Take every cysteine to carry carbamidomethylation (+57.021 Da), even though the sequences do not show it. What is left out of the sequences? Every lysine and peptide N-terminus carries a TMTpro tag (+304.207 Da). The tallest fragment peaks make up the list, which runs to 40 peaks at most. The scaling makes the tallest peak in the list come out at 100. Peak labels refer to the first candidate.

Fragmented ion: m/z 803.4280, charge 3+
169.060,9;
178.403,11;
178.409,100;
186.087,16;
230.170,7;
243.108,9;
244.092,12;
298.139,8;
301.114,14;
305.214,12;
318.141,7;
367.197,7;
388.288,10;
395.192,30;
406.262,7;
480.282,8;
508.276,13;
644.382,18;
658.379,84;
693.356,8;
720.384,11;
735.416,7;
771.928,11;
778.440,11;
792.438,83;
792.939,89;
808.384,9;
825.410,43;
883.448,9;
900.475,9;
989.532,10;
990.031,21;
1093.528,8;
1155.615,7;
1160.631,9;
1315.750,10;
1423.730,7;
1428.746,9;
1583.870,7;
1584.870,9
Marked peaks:
y(3)+ 318.141
y(8)+ 825.410
y(11)+ 1093.528
b(1)+ 406.262
b(4)+ 720.384
b(5)+ 883.448
b(6)+ 1315.750
b(6)++ 658.379
b(8)++ 735.416
b(9)+ 1583.870
b(9)++ 792.438
b(13)++ 989.532
y(2)-H2O+ 243.108
y(2)-NH3+ 244.092
y(3)-NH3+ 301.114
y(8)-NH3+ 808.384
y(14)-H2O++ 900.475
int(GQ) 186.087
int(PAE) 298.139
int(PPAE) 395.192
int(PPAEI) 508.276
intact tag 305.214
b(9)++ M+1 792.939
b(13)++ M+1 990.031
b(9)+ M+1 1584.870
Proposed peptide: TGQEYKPGNPPAEIGQN
ID confidence: 0.99
Not ruled out: none found
PTMs: only the fixed ones
Formula: C93[13C]14H168N24[15N]4O34
Matched intensity: 70%
From protein: Bifunctional glutamate/proline--tRNA ligase (EPRS1, P07814)
Cleavage: one end was not made by the enzyme

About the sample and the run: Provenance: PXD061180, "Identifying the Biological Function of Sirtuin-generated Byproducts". In terms of species, the sample is from Homo sapiens. Sample details: strain: HCT116; material: cell lysate; extract: soluble fraction after 48-58 °C heat gradient; multiplexed treatments: water control, O-acetyl-ADP-ribose, ADP-ribose, nicotinamide, NAD, AMP (1 mM each). Protease: trypsin. How were the spectra acquired? On Orbitrap Fusion Lumos, using HCD.